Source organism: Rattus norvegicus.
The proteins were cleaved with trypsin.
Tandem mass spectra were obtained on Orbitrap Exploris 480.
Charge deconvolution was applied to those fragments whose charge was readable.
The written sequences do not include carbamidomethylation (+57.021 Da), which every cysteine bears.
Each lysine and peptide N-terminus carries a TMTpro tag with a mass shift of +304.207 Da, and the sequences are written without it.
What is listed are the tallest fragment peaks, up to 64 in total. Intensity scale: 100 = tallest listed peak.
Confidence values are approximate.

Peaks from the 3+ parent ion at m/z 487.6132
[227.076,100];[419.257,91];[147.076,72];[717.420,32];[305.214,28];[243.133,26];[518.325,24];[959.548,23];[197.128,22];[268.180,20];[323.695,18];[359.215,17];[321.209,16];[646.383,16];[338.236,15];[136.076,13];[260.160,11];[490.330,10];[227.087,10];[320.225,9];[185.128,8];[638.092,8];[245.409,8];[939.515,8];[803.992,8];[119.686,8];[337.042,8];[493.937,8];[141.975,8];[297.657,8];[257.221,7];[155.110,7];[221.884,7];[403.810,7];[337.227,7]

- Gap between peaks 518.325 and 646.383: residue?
  The residue mass of glutamine (Q) is 128.059, which matches the gap of 128.058.

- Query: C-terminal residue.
  Q = glutamine.

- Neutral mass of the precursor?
  Neutral mass: 1459.818 Da; formula: (m/z − 1.00728) × 3.

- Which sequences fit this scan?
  {"NVQALEIELQ": "99%"}

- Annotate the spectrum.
  147.08 (y1) | 260.16 (y2) | 419.26 (b1) | 518.33 (b2) | 646.38 (b3) | 717.42 (b4) | 959.55 (b6) | 243.13 (y2-NH3) | 490.33 (a2) | 185.13 (internal-AL) | 305.21 (intact tag)

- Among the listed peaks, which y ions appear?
  y1 and y2.

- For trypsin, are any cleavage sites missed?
  No, none.

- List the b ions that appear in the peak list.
  b1, b2, b3, b4 and b6.

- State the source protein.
  Keratin, type I cytoskeletal 10 (KRT10, P13645, Homo sapiens), residues 371 to 380.